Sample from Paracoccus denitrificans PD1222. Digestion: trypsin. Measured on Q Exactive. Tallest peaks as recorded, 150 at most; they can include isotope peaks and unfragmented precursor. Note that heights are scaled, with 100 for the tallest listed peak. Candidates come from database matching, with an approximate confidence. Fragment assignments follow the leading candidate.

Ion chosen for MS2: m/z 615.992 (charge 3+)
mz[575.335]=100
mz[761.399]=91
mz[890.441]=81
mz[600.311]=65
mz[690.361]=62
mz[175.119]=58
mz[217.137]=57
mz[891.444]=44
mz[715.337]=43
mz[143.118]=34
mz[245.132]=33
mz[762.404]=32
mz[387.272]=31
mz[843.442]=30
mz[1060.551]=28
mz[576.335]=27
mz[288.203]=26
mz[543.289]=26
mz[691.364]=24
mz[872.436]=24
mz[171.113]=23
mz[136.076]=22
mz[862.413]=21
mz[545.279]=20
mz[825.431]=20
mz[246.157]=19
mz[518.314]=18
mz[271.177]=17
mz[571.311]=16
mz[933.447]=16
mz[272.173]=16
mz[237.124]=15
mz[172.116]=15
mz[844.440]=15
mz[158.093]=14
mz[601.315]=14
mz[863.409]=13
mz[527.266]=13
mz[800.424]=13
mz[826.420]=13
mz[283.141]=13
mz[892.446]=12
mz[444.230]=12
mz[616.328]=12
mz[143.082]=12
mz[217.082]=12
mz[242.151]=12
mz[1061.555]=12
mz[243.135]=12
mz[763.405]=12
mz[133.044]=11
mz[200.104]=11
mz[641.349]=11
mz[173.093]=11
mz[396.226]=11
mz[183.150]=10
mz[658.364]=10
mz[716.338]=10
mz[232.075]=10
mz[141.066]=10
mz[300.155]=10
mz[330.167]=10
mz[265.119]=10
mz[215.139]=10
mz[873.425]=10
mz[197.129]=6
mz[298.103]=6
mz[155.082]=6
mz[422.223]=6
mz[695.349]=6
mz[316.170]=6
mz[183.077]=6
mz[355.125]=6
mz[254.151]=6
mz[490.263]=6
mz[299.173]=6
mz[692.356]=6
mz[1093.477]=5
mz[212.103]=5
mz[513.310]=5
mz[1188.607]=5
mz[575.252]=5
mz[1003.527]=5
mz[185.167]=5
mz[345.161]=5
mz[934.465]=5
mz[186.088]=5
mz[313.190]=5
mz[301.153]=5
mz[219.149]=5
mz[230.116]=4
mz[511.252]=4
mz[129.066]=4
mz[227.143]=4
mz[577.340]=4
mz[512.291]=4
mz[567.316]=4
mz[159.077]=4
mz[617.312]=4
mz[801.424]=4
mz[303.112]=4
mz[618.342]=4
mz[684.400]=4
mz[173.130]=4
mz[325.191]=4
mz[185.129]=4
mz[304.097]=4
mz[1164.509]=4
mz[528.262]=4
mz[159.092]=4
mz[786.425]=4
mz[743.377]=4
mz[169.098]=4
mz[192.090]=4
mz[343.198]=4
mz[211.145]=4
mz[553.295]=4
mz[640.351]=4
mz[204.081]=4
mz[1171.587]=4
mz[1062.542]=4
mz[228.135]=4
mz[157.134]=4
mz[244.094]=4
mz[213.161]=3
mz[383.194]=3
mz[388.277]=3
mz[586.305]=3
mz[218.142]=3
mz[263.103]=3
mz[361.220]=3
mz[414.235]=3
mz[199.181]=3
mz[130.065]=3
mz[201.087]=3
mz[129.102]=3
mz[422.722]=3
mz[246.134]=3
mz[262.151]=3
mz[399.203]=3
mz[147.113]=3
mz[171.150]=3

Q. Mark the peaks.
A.
175.12  y1 +R
288.20  y2 +L
387.27  y3 +V
518.31  y4 +M
575.34  y5 +G
690.36  y6 +D
761.40  y7 +A
890.44  y8 +E
1003.53  y9 +L
1060.55  y10 +G
1188.61  y11 +Q
245.13  b2 +ML
316.17  b3 +A
444.23  b4 +Q
545.28  b5 +T
658.36  b6 +L
786.43  b7 +Q
843.44  b8 +G
158.09  y1-NH3
271.18  y2-NH3
872.44  y8-H2O
873.43  y8-NH3
1171.59  y11-NH3
527.27  b5-H2O
640.35  b6-H2O
825.43  b8-H2O
826.42  b8-NH3
217.14  a2
143.12  internal-GL-CO
157.13  internal-LA-CO
171.11  internal-GL
173.09  internal-EA-CO
183.08  internal-EA-H2O
185.13  internal-LA
185.17  internal-VL-CO
186.09  internal-QG
197.13  internal-TL-H2O
200.10  internal-AQ
201.09  internal-EA
212.10  internal-QT-H2O
213.16  internal-VL
215.14  internal-TL
230.12  internal-QT
243.14  internal-LE
244.09  internal-ADG
283.14  internal-AQT-H2O
299.17  internal-LQG
300.16  internal-GLE
301.15  internal-AQT
304.10  internal-DGM
313.19  internal-LAQ
325.19  internal-QTL-H2O
343.20  internal-QTL
414.24  internal-LAQT
218.14  a2 M+1
246.13  b2 M+1
388.28  y3 M+1
576.34  y5 M+1
577.34  y5 M+2
691.36  y6 M+1
762.40  y7 M+1
763.41  y7 M+2
844.44  b8 M+1
891.44  y8 M+1
892.45  y8 M+2
1061.56  y10 M+1

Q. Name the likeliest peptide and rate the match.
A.
1) MLAQTLQGLEADGMVLR (0.99)
Probably co-isolated: AAVSELLAC[Carbamidomethyl]AFDGPAEAR, 3+, precursor 616.64. Ions: b2 143.08, b3 242.15, y2 246.16, y5 543.29, b6 571.31, y6 600.31, y7 715.34, y8 862.41, y9 933.45, y10 1093.48, y11 1164.51